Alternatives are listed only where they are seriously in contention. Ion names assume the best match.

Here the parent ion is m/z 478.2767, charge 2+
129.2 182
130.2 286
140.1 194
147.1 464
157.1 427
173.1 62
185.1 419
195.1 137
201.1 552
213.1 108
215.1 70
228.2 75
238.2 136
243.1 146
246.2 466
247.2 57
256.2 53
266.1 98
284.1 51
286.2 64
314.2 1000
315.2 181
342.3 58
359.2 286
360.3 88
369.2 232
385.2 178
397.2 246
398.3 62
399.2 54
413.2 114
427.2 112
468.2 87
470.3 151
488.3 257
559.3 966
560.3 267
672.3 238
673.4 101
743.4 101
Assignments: y1 +K (147.1) | y2 +V (246.2) | y3 +L (359.2) | y4 +E (488.3) | y5 +A (559.3) | y6 +L (672.3) | y7 +A (743.4) | b2 +[-17.0265]-QT (213.1) | b3 +A (284.1) | b4 +L (397.2) | b5 +A (468.2) | y1-H2O (129.2) | y2-H2O (228.2) | y3-NH3 (342.3) | b2-H2O (195.1) | b3-H2O (266.1) | a2 (185.1) | a3 (256.2) | a4 (369.2) | y3 13C (360.3) | b4 13C (398.3) | y5 13C (560.3) | y6 13C (673.4)
Best hit: [-17.0265]-QTALAELVK, probability 99%
Modified residues: ammonia loss on the N-terminus | Molecular formula: C43H74N10O14 | Calculated mass: 954.5386 Da | Mass error: +0.3 ppm | Backbone bonds with an ion: 7 of 8 | From protein: Albumin (Alb, P07724) | Location: 550-558 | Protein's organism: Mus musculus | Precursor neutral mass: 954.539 Da | Order taken from the database: Q1-T2

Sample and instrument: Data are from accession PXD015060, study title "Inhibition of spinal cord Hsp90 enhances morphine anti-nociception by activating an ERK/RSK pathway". The specimen is from Mus musculus. Conditions of this sample: material: spinal cord lysate; extract: SDS-PAGE gel slice, in-gel trypsin digest. Recorded on Orbitrap Fusion Lumos. Fragment masses are of low resolution, good to about 0.5 m/z.